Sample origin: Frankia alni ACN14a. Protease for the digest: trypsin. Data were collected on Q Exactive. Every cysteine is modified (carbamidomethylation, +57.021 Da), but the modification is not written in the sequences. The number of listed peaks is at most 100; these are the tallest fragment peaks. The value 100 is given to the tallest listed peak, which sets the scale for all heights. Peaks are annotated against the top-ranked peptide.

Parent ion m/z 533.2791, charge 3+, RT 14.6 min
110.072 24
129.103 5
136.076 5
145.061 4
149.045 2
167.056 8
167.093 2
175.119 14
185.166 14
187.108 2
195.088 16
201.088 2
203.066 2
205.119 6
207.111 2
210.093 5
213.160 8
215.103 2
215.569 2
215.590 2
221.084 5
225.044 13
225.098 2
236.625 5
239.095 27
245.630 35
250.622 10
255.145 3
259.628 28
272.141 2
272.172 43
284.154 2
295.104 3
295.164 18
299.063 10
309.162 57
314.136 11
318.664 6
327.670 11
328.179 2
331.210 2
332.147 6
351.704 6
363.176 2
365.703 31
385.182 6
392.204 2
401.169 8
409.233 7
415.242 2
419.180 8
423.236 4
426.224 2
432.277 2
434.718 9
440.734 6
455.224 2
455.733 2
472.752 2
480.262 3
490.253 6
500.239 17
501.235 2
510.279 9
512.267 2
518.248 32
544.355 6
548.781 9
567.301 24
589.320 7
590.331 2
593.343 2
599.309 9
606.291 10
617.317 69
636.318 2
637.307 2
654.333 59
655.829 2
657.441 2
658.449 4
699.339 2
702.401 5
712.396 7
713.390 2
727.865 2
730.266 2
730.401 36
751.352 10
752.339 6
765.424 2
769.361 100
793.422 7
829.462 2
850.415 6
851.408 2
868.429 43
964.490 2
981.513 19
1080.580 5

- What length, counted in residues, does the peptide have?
  It contains 15 residues.

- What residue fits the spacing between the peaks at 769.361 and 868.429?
  The two peaks differ by 99.068; this matches valine (V), residue mass 99.068.

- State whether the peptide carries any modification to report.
  The answer is no.

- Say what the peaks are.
  175.12 = y1+ +R; 272.17 = y2+ +P; 409.23 = y3+ +H; 205.12 = y3++; 510.28 = y4+ +T; 567.30 = y5+ +G; 284.15 = y5++; 654.33 = y6+ +S; 327.67 = y6++; 769.36 = y7+ +D; 385.18 = y7++; 868.43 = y8+ +V; 434.72 = y8++; 981.51 = y9+ +L; 1080.58 = y10+ +V; 590.33 = y11++ +V; 195.09 = b2+ +HG; 332.15 = b3+ +H; 419.18 = b4+ +S; 210.09 = b4++; 518.25 = b5+ +V; 259.63 = b5++; 617.32 = b6+ +V; 309.16 = b6++; 730.40 = b7+ +L; 365.70 = b7++; 829.46 = b8+ +V; 415.24 = b8++; 472.75 = b9++ +D; 255.15 = y2-NH3+; 392.20 = y3-NH3+; 636.32 = y6-H2O+; 637.31 = y6-NH3+; 318.66 = y6-H2O++; 751.35 = y7-H2O+; 752.34 = y7-NH3+; 850.42 = y8-H2O+; 851.41 = y8-NH3+; 964.49 = y9-NH3+; 314.14 = b3-H2O+; 401.17 = b4-H2O+; 201.09 = b4-H2O++; 500.24 = b5-H2O+; 250.62 = b5-H2O++; 599.31 = b6-H2O+; 712.40 = b7-H2O+; 167.09 = a2+; 490.25 = a5+; 589.32 = a6+; 145.06 = int. SG; 185.17 = int. VL-CO; 187.11 = int. SV; 203.07 = int. DS; 213.16 = int. VL; 215.10 = int. VD; 225.10 = int. HS; 423.24 = int. HSVV; 110.07 = Imm-H

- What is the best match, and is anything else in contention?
  HGHSVVLVDSGTHPR (confidence 0.99)